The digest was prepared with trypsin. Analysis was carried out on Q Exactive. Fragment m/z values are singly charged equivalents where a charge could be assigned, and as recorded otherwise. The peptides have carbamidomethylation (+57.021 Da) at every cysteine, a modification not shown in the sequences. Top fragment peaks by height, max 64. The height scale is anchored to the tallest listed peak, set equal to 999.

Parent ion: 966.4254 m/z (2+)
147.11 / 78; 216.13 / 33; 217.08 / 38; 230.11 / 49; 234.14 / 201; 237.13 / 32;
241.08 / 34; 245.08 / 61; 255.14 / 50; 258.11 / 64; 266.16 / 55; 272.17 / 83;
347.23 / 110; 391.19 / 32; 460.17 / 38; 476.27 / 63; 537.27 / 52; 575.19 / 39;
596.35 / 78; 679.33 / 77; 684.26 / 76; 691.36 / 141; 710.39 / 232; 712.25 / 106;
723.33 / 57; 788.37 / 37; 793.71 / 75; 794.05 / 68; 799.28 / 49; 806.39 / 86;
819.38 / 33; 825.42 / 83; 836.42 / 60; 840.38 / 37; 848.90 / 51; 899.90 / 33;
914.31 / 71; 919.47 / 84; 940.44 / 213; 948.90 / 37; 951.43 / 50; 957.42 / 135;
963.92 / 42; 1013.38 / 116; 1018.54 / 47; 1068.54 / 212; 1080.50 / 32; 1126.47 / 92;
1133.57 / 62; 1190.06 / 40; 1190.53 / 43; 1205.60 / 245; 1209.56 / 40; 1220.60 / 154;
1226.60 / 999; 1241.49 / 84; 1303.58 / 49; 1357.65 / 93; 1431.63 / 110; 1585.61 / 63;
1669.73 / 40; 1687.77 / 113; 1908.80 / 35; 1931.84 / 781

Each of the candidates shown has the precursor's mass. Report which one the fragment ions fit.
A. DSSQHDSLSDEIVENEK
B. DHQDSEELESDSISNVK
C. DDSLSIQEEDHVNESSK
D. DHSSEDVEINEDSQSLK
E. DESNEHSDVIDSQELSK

The answer is E. b and y ions with a match: 1 for A, 4 for B, 2 for C, 6 for D and 22 for E.

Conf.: very strong, 99%
Matched peaks: {"147.11": "y1", "216.13": "y2-H2O", "217.08": "a2", "234.14": "y2", "245.08": "b2", "347.23": "y3", "460.17": "internal ESNE", "476.27": "y4", "575.19": "b5", "679.33": "y12++", "684.26": "a6", "691.36": "y6", "712.25": "b6", "788.37": "y7-H2O", "799.28": "b7", "806.39": "y7", "899.90": "y16-H2O++", "914.31": "b8", "919.47": "y8", "957.42": "parent-H2O++", "1013.38": "b9", "1018.54": "y9", "1126.47": "b10", "1133.57": "y10", "1220.60": "y11", "1241.49": "b11", "1357.65": "y12", "1585.61": "b14", "1687.77": "y15", "1931.84": "parent"}